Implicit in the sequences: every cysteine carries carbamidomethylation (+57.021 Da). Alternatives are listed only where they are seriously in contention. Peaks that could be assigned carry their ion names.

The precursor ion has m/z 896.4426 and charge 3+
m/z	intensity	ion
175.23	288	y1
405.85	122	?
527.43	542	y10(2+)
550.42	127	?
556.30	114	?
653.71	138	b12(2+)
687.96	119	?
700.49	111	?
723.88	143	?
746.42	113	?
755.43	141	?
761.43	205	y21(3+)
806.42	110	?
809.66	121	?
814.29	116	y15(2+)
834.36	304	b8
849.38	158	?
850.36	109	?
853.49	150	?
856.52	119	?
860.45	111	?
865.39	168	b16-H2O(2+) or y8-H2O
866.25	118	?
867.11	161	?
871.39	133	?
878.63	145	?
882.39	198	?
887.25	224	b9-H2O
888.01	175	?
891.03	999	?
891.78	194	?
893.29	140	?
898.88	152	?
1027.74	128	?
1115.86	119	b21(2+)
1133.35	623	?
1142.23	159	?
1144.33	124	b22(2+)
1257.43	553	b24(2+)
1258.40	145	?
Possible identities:
1. STGCPNGCARPFISEIGLVGRGPER, 90%
Modifications: only the fixed ones; Calculated mass: 2686.3068 Da; Mass error: -0.3 ppm; Matched intensity: 34%; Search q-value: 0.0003; Precursor neutral mass: 2686.306 Da; Order not fixed by the main ion series: S1-C4, P5-C8, A9-R10, P11-F12, I13-E15, I16-R21, P23-E24

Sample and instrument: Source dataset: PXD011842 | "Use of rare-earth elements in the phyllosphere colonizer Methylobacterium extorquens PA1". The sample comes from Methylorubrum extorquens PA1. Sample details: strain: PA1; material: bacterial cells. For digestion, trypsin was used. Instrument: Orbitrap Fusion, HCD. Fragment tolerance: 0.5 m/z.